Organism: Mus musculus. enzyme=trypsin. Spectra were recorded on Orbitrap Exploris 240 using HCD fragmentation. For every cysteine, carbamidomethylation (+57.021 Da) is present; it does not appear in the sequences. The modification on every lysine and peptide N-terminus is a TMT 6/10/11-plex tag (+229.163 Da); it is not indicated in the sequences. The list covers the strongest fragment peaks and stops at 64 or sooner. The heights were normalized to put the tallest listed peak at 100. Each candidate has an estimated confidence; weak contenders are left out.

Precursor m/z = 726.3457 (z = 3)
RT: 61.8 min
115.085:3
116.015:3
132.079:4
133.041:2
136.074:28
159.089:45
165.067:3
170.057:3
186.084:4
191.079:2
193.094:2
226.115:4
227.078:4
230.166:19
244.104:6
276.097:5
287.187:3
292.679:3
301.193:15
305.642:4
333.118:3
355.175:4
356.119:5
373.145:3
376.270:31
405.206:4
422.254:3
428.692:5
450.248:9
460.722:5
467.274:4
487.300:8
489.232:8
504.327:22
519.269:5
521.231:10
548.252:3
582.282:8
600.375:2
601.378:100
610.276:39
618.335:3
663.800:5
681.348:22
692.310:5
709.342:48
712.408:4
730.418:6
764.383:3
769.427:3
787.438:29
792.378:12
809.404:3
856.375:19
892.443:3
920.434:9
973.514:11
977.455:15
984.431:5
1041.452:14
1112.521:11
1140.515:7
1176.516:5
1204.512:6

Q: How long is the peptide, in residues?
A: Its length is 14 residues.

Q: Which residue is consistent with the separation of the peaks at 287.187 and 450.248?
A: The spacing comes out at 163.061. That corresponds to tyrosine (Y), residue mass 163.063.

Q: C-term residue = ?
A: K = lysine.

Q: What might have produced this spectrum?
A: GYCVM(ox)QGYWGEPQK, probability 99%

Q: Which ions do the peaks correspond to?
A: 133.041 = imm. C(cam) | 136.074 = imm. Y | 159.089 = imm. W | 186.084 = internal-QG | 226.115 = internal-PQ | 230.166 = cleaved tag | 244.104 = internal-WG | 276.097 = internal-M(ox)Q | 287.187 = b1 | 292.679 = y3-17(2+) | 301.193 = y3(2+) | 333.118 = internal-M(ox)QG | 373.145 = internal-WGE | 376.270 = y1 | 422.254 = a2 | 450.248 = b2 | 487.300 = y2-17 | 504.327 = y2 | 582.282 = a3 | 601.378 = y3 | 610.276 = b3 | 681.348 = a4 | 709.342 = b4 | 712.408 = y4-18 | 730.418 = y4 | 769.427 = y5-18 | 787.438 = y5 | 792.378 = b5-64 | 856.375 = b5 | 920.434 = b6-64 | 973.514 = y6 | 977.455 = b7-64 | 984.431 = b6 | 1041.452 = b7 | 1140.515 = b8-64 | 1176.516 = a8 | 1204.512 = b8

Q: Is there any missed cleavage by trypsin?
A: Missed cleavages: none.